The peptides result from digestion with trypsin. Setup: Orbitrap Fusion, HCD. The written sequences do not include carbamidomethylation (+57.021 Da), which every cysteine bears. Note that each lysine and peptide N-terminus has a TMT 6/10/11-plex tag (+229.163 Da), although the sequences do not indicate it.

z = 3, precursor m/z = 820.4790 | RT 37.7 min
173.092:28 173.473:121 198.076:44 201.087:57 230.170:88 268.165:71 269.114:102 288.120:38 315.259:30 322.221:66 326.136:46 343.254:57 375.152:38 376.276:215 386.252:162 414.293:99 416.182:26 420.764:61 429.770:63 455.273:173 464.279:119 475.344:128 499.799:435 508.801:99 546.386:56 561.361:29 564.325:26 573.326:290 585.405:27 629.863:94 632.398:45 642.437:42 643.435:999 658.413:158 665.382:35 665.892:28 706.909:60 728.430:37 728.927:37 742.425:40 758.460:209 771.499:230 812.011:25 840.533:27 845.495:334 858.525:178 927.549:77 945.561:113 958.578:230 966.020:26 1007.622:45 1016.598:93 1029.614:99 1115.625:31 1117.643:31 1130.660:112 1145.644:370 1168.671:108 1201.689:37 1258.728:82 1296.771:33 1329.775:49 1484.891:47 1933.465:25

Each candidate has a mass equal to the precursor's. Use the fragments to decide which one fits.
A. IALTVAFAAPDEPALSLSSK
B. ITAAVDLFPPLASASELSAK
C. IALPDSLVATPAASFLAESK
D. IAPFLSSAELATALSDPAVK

IAPFLSSAELATALSDPAVK, candidate D. Matching b and y ions: 3 for A, 2 for B, 3 for C and 21 for D.

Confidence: 99%
Ion assignments: 376.276 y(1) | 475.344 y(2) | 546.386 y(3) | 643.435 y(4) | 322.221 y(4)^2+ | 758.460 y(5) | 845.495 y(6) | 958.578 y(7) | 1029.614 y(8) | 1130.660 y(9) | 1201.689 y(10) | 343.254 b(1) | 414.293 b(2) | 658.413 b(4) | 771.499 b(5) | 858.525 b(6) | 945.561 b(7) | 1016.598 b(8) | 1145.644 b(9) | 1258.728 b(10) | 1329.775 b(11) | 1296.771 y(11)-H2O | 927.549 b(7)-H2O | 315.259 a(1) | 1117.643 a(9) | 173.092 int(AT) | 201.087 int(AE) | 268.165 int(PAV) | 288.120 int(SAE) | 375.152 int(SSAE) | 230.170 intact tag